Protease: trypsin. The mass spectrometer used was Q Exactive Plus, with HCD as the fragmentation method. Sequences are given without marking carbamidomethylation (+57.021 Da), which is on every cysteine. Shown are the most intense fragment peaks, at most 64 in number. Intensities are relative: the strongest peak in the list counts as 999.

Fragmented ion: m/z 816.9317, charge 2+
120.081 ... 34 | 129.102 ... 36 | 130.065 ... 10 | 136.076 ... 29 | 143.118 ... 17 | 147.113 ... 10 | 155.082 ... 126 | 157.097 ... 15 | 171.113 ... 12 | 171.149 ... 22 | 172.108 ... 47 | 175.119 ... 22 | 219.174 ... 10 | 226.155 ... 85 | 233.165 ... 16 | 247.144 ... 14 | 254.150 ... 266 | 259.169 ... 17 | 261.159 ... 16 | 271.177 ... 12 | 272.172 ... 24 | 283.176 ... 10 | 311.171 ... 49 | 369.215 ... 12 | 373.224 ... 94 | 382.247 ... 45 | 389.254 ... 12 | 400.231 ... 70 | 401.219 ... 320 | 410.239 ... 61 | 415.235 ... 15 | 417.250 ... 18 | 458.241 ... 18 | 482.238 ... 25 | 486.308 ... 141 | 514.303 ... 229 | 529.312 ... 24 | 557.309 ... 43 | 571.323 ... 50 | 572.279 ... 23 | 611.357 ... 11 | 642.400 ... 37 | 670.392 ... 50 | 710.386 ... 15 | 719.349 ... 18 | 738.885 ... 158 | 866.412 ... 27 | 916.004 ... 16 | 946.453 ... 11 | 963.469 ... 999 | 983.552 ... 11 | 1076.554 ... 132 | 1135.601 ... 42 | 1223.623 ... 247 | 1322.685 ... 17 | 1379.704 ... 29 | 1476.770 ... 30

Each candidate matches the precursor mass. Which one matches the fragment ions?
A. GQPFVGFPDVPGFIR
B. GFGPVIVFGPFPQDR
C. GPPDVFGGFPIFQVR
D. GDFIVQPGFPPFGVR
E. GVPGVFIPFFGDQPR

GVPGVFIPFFGDQPR (E). b and y ions that find a matching peak: 1 for A, 6 for B, 2 for C, 1 for D and 20 for E.

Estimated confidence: very high
Fragment annotation: [(120.081, "immonium F"), (129.102, "a2"), (155.082, "int PG"), (157.097, "b2"), (175.119, "y1"), (226.155, "a3"), (233.165, "int FI-CO"), (247.144, "int VF"), (254.150, "b3"), (261.159, "int FI"), (272.172, "y2"), (283.176, "a4"), (311.171, "b4"), (382.247, "a5"), (400.231, "y3"), (401.219, "int PGVF"), (410.239, "b5"), (417.250, "int GVFI"), (482.238, "y8^2"), (514.303, "int PGVFI"), (529.312, "a6"), (557.309, "b6"), (572.279, "y5"), (611.357, "int PGVFIP"), (642.400, "a7"), (670.392, "b7"), (719.349, "y6"), (738.885, "y13^2"), (866.412, "y7"), (963.469, "y8"), (1076.554, "y9"), (1223.623, "y10"), (1322.685, "y11"), (1379.704, "y12"), (1476.770, "y13")]